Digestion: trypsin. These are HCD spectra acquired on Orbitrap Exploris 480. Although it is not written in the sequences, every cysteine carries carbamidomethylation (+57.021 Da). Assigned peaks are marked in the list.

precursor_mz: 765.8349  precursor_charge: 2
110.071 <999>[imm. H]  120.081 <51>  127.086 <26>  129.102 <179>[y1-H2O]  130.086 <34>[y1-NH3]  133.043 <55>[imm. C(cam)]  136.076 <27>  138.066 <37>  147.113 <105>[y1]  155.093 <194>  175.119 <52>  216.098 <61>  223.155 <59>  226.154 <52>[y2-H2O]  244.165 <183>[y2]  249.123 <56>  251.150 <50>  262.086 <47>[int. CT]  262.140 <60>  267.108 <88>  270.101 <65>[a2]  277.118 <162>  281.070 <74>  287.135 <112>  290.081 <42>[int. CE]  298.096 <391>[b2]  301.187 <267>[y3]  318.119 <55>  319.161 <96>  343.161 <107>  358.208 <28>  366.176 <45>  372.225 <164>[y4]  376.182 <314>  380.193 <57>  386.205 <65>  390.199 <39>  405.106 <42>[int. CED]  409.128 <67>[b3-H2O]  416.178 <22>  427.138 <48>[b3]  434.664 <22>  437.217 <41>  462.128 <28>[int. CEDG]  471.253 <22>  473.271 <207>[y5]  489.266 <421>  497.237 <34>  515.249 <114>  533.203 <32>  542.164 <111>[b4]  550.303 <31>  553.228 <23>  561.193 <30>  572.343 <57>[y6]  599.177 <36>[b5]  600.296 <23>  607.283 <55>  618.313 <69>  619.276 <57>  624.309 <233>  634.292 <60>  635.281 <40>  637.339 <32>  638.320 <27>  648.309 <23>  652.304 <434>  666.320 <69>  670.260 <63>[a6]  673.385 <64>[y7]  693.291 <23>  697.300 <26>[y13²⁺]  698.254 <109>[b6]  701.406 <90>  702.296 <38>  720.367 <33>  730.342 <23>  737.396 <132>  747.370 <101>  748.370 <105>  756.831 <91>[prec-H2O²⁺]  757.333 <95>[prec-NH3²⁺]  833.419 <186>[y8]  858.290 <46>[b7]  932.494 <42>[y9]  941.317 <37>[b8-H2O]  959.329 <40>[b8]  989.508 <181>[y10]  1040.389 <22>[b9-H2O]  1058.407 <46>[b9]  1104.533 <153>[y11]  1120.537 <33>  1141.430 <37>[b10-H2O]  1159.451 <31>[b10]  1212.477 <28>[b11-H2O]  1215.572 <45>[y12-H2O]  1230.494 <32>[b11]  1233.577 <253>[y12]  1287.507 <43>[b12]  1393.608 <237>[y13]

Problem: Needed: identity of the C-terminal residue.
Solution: Residue: lysine (K).

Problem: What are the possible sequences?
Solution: HCEDGVCTVTAGPK
ID confidence: confident

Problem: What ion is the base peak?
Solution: The signal at m/z 110.071 corresponds to imm. H, namely the immonium ion of histidine.